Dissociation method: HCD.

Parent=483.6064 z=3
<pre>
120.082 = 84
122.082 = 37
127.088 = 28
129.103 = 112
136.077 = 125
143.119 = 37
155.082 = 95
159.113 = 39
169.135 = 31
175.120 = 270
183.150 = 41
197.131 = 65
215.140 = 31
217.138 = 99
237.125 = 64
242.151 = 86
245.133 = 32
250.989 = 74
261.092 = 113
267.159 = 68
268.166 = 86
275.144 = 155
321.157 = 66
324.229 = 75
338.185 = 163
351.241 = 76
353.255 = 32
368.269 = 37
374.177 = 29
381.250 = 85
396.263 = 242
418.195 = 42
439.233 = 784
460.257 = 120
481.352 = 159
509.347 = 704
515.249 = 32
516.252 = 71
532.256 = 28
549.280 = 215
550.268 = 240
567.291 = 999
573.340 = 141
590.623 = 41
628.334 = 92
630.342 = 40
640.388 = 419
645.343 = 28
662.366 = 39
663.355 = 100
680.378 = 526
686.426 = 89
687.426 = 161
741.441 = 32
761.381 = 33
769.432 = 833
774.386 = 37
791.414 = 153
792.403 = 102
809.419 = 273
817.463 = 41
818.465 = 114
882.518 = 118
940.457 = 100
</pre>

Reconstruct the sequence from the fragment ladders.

Charge 3+ and m/z 483.6064 put the neutral mass of the precursor at 1447.797 Da.

In the y series, reading runs from the C-terminus and begins at water plus a proton (19.018):
y1 175.120: +156.102 = R
y2 338.185: +163.065 = Y
y3 439.233: +101.048 = T
y4 567.291: +128.058 = Q
y5 680.378: +113.087 = L/I
y6 809.419: +129.041 = E
y7 940.457: +131.038 = M
Step from the last y ion to MH+: 508.35 = a gap (residues unknown)

b fragments, read from the N-terminus, starting with one proton (1.007):
b? 396.263: +395.256 = a gap (residues unknown)
b? 509.347: +113.084 = L/I
b? 640.388: +131.041 = M
b? 769.432: +129.044 = E
b? 882.518: +113.086 = L/I

Together the steps give [395.256]LMELQTYR, with each open stretch written as its mass. L stands for leucine or isoleucine, which have the same mass.

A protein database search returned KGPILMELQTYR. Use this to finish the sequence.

395.256 Da is KGPI, whose residues add up to 395.253.
Whole peptide: calculated 1447.786 Da, measured 1447.797.

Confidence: very high, 99%
Peak labels:
- 567.291: y4
- 769.432: b7
- 439.233: y3
- 509.347: b5
- 680.378: y5
- 640.388: b6
- 809.419: y6
- 175.120: y1
- 396.263: b4
- 550.268: y4-NH3
- 549.280: y4-H2O
- 338.185: y2
- 481.352: a5
- 275.144: y4-H2O²⁺
- 791.414: y6-H2O
- 136.077: Imm-Y
- 882.518: b8
- 261.092: int ME
- 663.355: y5-NH3
- 940.457: y7
- 217.138: int LM-CO
- 155.082: int GP
- 242.151: int LQ
- 268.166: int GPI
- 381.250: int GPIL
- 324.229: int PIL
- 321.157: y2-NH3
- 662.366: y5-H2O
- 368.269: a4
- 245.133: int LM
- 741.441: a7
- 374.177: int LME
- 127.088: int GP-CO